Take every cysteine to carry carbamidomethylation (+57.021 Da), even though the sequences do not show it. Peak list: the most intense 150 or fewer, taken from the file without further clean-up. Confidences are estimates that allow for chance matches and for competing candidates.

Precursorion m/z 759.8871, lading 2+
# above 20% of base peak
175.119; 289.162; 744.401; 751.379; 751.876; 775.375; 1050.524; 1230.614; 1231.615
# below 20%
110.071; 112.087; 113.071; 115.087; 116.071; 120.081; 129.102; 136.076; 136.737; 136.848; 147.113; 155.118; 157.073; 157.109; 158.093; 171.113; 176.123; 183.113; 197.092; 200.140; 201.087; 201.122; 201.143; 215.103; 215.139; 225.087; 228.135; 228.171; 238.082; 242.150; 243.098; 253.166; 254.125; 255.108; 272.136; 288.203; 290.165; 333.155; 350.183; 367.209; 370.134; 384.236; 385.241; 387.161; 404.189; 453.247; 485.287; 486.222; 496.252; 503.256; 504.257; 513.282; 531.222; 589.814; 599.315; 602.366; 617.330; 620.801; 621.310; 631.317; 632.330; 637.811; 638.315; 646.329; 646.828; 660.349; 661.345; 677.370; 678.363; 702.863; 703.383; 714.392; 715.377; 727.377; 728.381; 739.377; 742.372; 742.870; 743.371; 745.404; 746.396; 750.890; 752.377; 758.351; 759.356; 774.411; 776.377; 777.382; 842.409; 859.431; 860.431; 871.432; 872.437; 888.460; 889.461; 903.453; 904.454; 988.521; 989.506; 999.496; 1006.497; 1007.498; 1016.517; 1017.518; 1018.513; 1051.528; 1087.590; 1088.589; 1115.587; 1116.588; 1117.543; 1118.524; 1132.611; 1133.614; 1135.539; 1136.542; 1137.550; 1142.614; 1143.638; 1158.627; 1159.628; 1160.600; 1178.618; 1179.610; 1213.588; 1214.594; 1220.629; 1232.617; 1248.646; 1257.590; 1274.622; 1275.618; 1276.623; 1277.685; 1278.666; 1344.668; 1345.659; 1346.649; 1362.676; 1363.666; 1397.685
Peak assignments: y1 175.119; y2 289.162; y3 404.189; y4 503.256; y5 631.317; y6 744.401; y7 859.431; y8 1006.497; y9 1135.539; y10 2+ 646.329; y11 2+ 702.863; b2 228.135; b3 384.236; b4 513.282; b5 660.349; b6 775.375; b7 888.460; b8 1016.517; b9 1115.587; b10 1230.614; b11 1344.668; y1-H2O 157.109; y1-NH3 158.093; y2-NH3 272.136; y3-NH3 387.161; y6-NH3 727.377; y7-NH3 842.409; y9-NH3 1118.524; y10-NH3 1274.622; y10-NH3 2+ 637.811; b3-NH3 367.209; b4-NH3 496.252; b7-NH3 871.432; b8-NH3 999.496; b10-NH3 1213.588; a2 200.140; a4 485.287; a8 988.521; a9 1087.590; precursor-H2O 2+ 750.890; precursor-NH3 2+ 751.379; internal-VD 215.103; internal-LQ 242.150; imm. R-NH3 112.087; imm. F 120.081; y1 isotope 176.123; a2 isotope 201.143; y2 isotope 290.165; b3 isotope 385.241; y4 isotope 504.257; y10-NH3 2+ isotope 638.315; y10 2+ isotope 646.828; y6-NH3 isotope 728.381; y6 isotope 745.404; precursor-NH3 2+ isotope 751.876; precursor-NH3 2+ 2nd isotope 752.377; b6 isotope 776.377; b6 2nd isotope 777.382; y7 isotope 860.431; b7-NH3 isotope 872.437; b7 isotope 889.461; y8 isotope 1007.498; b8 isotope 1017.518; b8 2nd isotope 1018.513; a9 isotope 1088.589; b9 isotope 1116.588; y9 isotope 1136.542; y9 2nd isotope 1137.550; b10-NH3 isotope 1214.594; b10 isotope 1231.615; b10 2nd isotope 1232.617; y10-NH3 isotope 1275.618; y10-NH3 2nd isotope 1276.623
Ranking: {"NLREFDLQVDNR": "99%"}
Molecular formula: C64H103N21O22; Precursor mass error: +0.7 ppm; Intensity explained: 74%; Source protein: Laminin subunit gamma-2 (LAMC2, Q13753); Residues: 954-965; Species: Homo sapiens; Order not fixed by the main ion series: none

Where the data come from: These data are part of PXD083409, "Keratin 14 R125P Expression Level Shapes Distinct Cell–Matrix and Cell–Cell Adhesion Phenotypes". organism=Homo sapiens. Recorded for this sample: material: integrin adhesion complexes from keratinocytes; time: 72 h culture; extract: DTBP-crosslinked integrin adhesion complex isolation, in-gel trypsin digestion. Enzyme used for proteolysis: trypsin. The measurements were made on Q Exactive HF.